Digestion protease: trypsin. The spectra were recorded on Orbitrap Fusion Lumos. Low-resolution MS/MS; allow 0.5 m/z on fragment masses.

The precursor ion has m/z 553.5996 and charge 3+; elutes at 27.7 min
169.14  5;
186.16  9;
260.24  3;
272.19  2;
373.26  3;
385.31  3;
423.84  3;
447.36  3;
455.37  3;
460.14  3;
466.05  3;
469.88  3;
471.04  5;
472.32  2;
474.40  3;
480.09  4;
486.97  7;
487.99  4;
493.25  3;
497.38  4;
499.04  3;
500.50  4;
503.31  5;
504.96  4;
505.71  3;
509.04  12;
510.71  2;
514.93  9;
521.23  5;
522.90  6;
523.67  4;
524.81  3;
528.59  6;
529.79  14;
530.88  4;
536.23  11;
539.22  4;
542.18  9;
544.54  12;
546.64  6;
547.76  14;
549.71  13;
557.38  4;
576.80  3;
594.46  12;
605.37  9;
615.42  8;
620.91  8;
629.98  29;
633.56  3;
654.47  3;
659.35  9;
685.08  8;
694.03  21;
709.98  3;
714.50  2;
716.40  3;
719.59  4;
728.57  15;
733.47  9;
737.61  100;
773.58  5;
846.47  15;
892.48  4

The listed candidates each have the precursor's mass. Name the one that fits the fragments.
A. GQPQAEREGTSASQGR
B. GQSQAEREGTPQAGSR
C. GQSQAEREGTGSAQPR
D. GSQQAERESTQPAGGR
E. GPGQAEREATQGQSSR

C, i.e. GQSQAEREGTGSAQPR.

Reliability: near certain, 99%
Fragment assignments: 186.16 (b2+); 272.19 (y2+); 522.90 (b10++); 529.79 (y10++); 542.18 (b11-H2O++); 547.76 (precursor-H2O+++); 594.46 (y11++); 615.42 (y6+); 629.98 (y12++); 694.03 (y13++); 716.40 (y7+); 728.57 (y14-H2O++); 737.61 (y14++)